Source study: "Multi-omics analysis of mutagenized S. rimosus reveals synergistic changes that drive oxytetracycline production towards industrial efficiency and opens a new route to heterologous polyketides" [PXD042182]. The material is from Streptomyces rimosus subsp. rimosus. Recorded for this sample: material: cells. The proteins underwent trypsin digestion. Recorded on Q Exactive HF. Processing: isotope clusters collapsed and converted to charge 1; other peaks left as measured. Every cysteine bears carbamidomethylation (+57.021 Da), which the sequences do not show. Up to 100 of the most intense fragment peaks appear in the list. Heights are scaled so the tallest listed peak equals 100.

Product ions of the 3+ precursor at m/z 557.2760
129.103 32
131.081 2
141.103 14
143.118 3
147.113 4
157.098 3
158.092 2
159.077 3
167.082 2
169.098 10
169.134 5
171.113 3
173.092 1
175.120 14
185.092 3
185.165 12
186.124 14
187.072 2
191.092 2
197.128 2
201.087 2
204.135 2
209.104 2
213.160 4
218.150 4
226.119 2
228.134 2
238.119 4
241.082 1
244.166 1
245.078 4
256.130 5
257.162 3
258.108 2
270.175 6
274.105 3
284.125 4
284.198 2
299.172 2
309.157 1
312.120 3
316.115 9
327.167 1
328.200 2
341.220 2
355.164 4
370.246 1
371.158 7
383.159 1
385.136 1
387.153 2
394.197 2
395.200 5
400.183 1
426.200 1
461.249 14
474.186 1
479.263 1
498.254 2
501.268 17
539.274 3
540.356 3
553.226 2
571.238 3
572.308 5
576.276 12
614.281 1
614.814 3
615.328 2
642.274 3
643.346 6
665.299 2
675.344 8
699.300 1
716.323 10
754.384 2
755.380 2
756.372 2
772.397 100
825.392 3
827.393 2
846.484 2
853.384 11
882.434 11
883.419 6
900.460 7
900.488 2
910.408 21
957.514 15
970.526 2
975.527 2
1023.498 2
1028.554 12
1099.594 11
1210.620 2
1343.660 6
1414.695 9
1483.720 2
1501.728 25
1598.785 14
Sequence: APSADEAAGKPVDNATR
Estimated confidence: 0.99
Modified residues: none; Matched intensity: 62%; Backbone bonds with an ion: 14 of 16; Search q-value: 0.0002; Protein match: D-alanyl-D-alanine carboxypeptidase DacF (dacF, A0ABY3Z4N3); Residues: 277-293; Taxon: Streptomyces rimosus; Order taken from the database: N14-T16
Peak assignments: 131.081: internal-SA-CO | 141.103: a2+ | 157.098: internal-PS-CO | 158.092: y1-NH3+ | 159.077: internal-SA | 167.082: internal-PS-H2O | 169.098: b2+ | 169.134: internal-PV-CO | 173.092: internal-AT | 175.120: y1+ | 185.092: internal-PS | 186.124: internal-GK | 187.072: internal-AD | 197.128: internal-PV | 201.087: internal-EA | 228.134: a3+ | 238.119: b3-H2O+ | 245.078: internal-DE | 256.130: b3+ | 257.162: internal-AGK | 274.105: internal-SAD | 299.172: a4+ | 309.157: b4-H2O+ | 316.115: internal-ADE | 327.167: b4+ | 328.200: internal-AAGK | 371.158: internal-PSAD | 387.153: internal-ADEA | 400.183: internal-VDNA | 426.200: internal-PVDN | 461.249: y4+ | 479.263: y9++ | 553.226: b6-H2O+ | 571.238: b6+ | 576.276: y5+ | 614.281: a7+ | 614.814: y12++ | 642.274: b7+ | 675.344: y6+ | 754.384: y7-H2O+ | 772.397: y7+ | 900.488: y8+ | 957.514: y9+ | 1028.554: y10+ | 1099.594: y11+ | 1210.620: y12-H2O+ | 1343.660: y13+ | 1414.695: y14+ | 1483.720: y15-H2O+ | 1501.728: y15+ | 1598.785: y16+